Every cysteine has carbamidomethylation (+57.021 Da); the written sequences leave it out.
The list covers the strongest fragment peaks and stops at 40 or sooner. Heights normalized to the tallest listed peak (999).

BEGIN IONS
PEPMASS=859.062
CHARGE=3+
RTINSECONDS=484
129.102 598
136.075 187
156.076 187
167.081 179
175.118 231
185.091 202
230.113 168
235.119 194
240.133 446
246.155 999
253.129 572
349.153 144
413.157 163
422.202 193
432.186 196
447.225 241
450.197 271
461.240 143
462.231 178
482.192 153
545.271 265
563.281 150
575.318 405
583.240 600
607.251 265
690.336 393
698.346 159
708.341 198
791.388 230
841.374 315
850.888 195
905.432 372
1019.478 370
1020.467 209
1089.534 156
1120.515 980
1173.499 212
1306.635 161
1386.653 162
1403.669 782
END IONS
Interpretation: EKPGPEMANM[+15.9949]APSVTNNTDLTDAR
Confidence: 55%
Other possibilities: EKPGPEM[+15.9949]ANMAPSVTNNTDLTDAR (35%)
Measured neutral mass: 2574.164 Da
Annotation (first sequence): 175.118 [y1], 246.155 [y2], 462.231 [y4], 575.318 [y5], 690.336 [y6], 791.388 [y7], 905.432 [y8], 1019.478 [y9], 1120.515 [y10], 1306.635 [y12], 1403.669 [y13], 1386.653 [y13-NH3], 240.133 [b2-H2O], 167.081 [int PS-H2O], 185.091 [int PS]

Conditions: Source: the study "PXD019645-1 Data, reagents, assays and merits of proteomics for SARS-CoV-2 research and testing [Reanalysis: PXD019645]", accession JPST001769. Protein cleavage by trypsin. Analysis was carried out on Orbitrap Fusion Lumos.